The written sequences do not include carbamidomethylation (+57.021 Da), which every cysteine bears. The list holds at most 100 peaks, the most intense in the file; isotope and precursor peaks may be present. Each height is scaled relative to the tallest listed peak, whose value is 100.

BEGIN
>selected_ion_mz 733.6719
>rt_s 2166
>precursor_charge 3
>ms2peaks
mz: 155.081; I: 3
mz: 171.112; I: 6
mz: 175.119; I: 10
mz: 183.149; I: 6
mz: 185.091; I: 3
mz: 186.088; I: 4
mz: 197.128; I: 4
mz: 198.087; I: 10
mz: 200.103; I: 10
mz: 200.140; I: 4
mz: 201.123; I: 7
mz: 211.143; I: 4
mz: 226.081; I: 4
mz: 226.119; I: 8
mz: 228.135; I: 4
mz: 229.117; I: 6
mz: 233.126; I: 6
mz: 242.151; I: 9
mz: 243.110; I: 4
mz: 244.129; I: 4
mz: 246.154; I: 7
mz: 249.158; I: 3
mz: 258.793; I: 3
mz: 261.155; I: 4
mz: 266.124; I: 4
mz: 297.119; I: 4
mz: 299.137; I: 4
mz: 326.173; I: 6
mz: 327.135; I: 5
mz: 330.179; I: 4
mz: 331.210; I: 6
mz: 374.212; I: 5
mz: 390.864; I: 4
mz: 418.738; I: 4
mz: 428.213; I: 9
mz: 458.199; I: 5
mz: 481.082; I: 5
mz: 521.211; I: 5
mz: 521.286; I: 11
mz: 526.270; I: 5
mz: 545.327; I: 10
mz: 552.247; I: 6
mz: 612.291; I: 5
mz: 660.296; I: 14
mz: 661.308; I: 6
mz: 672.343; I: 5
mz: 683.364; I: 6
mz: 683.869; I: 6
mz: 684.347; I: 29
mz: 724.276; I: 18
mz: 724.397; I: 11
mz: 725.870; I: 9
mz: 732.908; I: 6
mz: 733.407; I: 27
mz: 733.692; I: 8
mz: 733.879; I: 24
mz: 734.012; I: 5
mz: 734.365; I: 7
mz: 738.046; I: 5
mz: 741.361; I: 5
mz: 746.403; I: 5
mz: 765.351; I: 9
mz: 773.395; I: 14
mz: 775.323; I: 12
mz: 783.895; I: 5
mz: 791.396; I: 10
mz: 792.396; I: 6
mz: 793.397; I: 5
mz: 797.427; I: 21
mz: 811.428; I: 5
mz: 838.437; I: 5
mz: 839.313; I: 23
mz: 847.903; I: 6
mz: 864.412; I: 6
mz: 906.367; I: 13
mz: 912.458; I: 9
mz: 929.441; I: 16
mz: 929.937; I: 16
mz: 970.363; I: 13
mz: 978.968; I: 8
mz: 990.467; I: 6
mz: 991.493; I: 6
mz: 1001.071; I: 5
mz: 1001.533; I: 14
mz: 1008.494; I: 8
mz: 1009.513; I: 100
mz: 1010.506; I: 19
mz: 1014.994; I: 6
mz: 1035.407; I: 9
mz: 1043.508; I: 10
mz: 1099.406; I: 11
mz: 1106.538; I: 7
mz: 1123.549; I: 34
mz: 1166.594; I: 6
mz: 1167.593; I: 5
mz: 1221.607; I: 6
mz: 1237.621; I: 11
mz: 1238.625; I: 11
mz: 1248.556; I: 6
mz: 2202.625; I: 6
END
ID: SKIEMTTPLVEMDGDEM[Oxidation]TR
Certainty: probable, 90%
Runners-up: n/a
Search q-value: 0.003
Protein: Isocitrate dehydrogenase [NADP] (ANACAC_00151, B0M9I3)
Position in protein: 2-20
Protein's organism: Anaerostipes caccae
Order not fixed by the main ion series: S1-T7, P8-L9, D13-D15, E16-T18
Peak identities:
ion	m/z
y1	175.12
y4	552.25
y7	839.31
y8	970.36
y9	1099.41
b7	791.40
b9	1001.53
y6-CH4SO	660.30
y7-CH4SO	775.32
y8-CH4SO	906.37
y9-CH4SO	1035.41
b6-H2O	672.34
b7-H2O	773.40
b7 13C	792.40
b7 13C2	793.40

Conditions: The study covers Anaerostipes caccae and Pseudoramibacter alactolyticus. Proteomics of the chain-elongating bacteria Pseudoramibacter alactolyticus and Anaerostipes caccae grown on lactate with added acetate. For P. alactolyticus, the effect of leaving out acetate on the soluble proteome was also tested by comparing cultures grown on lactate with and without acetate. Sample details: material: cells; time: mid-exponential phase. The peptides come from proteins digested with trypsin. Fragmentation: HCD; instrument: Q Exactive.